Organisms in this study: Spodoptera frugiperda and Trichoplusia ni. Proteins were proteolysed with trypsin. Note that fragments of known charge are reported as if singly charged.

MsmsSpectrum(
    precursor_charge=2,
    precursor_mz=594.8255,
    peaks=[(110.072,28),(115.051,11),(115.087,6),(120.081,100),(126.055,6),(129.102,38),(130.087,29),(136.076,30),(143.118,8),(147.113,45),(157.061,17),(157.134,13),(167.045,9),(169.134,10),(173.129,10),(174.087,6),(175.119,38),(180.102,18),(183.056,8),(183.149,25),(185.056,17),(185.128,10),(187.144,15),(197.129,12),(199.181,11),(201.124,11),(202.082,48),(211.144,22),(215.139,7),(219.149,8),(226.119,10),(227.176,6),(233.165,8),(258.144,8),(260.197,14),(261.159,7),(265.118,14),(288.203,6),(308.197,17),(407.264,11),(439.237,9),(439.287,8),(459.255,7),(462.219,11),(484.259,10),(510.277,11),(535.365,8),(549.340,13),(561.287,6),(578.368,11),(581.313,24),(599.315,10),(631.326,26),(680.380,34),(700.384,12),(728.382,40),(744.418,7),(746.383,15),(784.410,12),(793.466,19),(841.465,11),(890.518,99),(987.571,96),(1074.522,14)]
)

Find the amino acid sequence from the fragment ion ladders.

Precursor (2+) at m/z 594.8255: neutral mass 1187.636 Da.

y series, C-terminal residue first, counted from water plus a proton (19.018):
y1 147.113: +128.095 = K
y2 260.197: +113.084 = L/I
y3 407.264: +147.067 = F
y5 549.340: +142.076 = maybe A + A
y6 680.380: +131.040 = M
y7 793.466: +113.086 = L/I
y8 890.518: +97.052 = P
y9 987.571: +97.053 = P
Intact peptide (MH+) less the final y ion: 201.07 = a gap, perhaps N + S

These singly charged ions give only part of the sequence: (201.07 Da)PPLM(142.076 Da)FLK. Read L as L or I.

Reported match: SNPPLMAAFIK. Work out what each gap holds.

SN weighs 201.075, for the gap of 201.07.
AA weighs 142.074, for the gap of 142.076.
Peptide mass: 1187.637 Da (calculated).

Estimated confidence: 0.99
Interpreted peaks:
* 120.081 = imm(F)
* 129.102 = y1-H2O
* 130.087 = y1-NH3
* 147.113 = y1
* 174.087 = a2
* 183.149 = int. PL-CO
* 185.056 = b2-NH3
* 202.082 = b2
* 211.144 = int. PL
* 233.165 = int. FI-CO
* 260.197 = y2
* 261.159 = int. FI
* 308.197 = int. PPL
* 407.264 = y3
* 439.237 = int. PPLM
* 484.259 = int. PLMAA
* 510.277 = int. PPLMA
* 549.340 = y5
* 581.313 = int. PPLMAA
* 631.326 = int. PLMAAF
* 680.380 = y6
* 793.466 = y7
* 890.518 = y8
* 987.571 = y9